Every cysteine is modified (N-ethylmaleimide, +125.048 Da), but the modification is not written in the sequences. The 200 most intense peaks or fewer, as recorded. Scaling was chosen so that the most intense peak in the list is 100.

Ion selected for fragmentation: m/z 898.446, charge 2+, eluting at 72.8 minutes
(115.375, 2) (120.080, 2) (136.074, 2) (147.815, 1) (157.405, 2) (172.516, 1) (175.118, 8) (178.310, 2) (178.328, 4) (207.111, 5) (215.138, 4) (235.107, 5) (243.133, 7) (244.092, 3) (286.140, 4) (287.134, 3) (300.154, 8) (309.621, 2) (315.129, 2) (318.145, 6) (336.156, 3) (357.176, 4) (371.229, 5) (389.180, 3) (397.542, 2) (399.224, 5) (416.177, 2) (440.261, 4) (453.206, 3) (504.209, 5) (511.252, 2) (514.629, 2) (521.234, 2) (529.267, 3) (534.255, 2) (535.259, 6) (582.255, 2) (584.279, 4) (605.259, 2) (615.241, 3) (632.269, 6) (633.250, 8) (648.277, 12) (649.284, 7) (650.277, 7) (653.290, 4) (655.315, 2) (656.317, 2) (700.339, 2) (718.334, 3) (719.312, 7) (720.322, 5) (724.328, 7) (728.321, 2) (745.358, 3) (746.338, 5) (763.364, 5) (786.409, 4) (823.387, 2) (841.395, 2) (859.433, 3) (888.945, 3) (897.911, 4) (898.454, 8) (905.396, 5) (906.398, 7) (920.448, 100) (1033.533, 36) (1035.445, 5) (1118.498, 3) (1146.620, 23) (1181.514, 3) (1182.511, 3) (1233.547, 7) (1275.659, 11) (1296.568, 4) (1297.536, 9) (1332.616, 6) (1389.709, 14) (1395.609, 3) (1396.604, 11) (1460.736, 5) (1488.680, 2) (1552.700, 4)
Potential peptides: {"SFTANEIIPVAAEYDR": "99%"}
Modifications: none
Monoisotopic mass: 1794.8788 Da
Explained intensity: 61%
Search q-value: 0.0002
Stretches of unproven order: S1-F2, Y14-D15
Peak annotations: 175.12 is y1 | 453.21 is y3 | 582.26 is y4 | 653.29 is y5 | 724.33 is y6 | 823.39 is y7 | 920.45 is y8 | 1033.53 is y9 | 1146.62 is y10 | 1275.66 is y11 | 1389.71 is y12 | 1460.74 is y13 | 235.11 is b2 | 336.16 is b3 | 521.23 is b5 | 650.28 is b6 | 763.36 is b7 | 318.15 is b3-H2O | 389.18 is b4-H2O | 504.21 is b5-NH3 | 632.27 is b6-H2O | 633.25 is b6-NH3 | 745.36 is b7-H2O | 746.34 is b7-NH3 | 859.43 is b8-NH3 | 207.11 is a2 | 215.14 is int. EI-CO | 243.13 is int. EI | 244.09 is int. NE | 287.13 is int. TAN | 315.13 is int. ANE | 357.18 is int. NEI | 416.18 is int. TANE | 120.08 is imm F | 136.07 is imm Y

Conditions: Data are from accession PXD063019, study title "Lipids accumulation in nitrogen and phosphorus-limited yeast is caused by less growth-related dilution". Species in the dataset: Yarrowia lipolytica and Rhodotorula toruloides. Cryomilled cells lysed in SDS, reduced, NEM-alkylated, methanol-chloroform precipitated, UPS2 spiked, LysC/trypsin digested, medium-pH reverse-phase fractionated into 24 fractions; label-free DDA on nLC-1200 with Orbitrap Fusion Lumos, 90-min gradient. The sample: strain: IFO0880; material: cells; method: label-free data-dependent acquisition, Orbitrap Fusion Lumos. Protein digestion was performed with trypsin. Tandem mass spectra were obtained by HCD.